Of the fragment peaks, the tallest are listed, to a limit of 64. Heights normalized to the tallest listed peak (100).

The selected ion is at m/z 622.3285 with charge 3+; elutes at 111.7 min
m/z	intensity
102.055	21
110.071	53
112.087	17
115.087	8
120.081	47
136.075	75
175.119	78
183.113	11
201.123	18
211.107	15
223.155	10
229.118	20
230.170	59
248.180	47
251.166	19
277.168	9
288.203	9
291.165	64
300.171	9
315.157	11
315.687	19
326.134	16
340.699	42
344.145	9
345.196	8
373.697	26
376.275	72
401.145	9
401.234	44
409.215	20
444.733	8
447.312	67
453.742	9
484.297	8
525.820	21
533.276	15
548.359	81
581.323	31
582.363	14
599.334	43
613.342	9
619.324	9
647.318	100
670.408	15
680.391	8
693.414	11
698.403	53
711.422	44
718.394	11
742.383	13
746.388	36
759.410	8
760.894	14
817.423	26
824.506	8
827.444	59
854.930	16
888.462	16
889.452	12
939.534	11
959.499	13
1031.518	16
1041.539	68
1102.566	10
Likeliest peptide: (tmt)-DSTNVAAAFEEAVRR
P(correct): 99%
Molecular formula: C76[13C]4H130N23[15N]O27
Error: -0.3 ppm
Explained intensity: 34%
Precursor neutral mass: 1863.964 Da
Ions assigned: {"102.055": "E immonium", "112.087": "R-NH3 immonium", "120.081": "F immonium", "175.119": "y1", "230.170": "cleaved tag", "251.166": "y4++", "315.687": "y5++", "345.196": "b1", "444.733": "y7-H2O++", "453.742": "y7++", "484.297": "y4-NH3", "533.276": "b3", "613.342": "y5-NH3", "619.324": "a4", "647.318": "b4", "718.394": "a5", "742.383": "y6-NH3", "746.388": "b5", "759.410": "y6", "760.894": "y14++", "817.423": "b6", "888.462": "b7", "889.452": "y7-NH3", "959.499": "b8", "1031.518": "y9-NH3", "1102.566": "y10-NH3"}
Probable co-eluting peptide: (tmt)-GNPTVEVDLYTAK(tmt) [z=3] - y1 376.275, b2 401.234, y2 447.312, y3 548.359, b4 599.334, b5 698.403, y4 711.422, y5 824.506, b6 827.444, y6 939.534, b8 1041.539

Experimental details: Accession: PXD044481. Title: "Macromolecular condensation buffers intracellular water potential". Sampled organism(s): Mus musculus. Experimental condition: material: primary lung fibroblasts; tmt channels: control, hypoosmotic, hyperosmotic, low temperature, high temperature (duplicates) mixed in one run. The proteins underwent trypsin digestion. How were the spectra acquired? On Q Exactive, using HCD.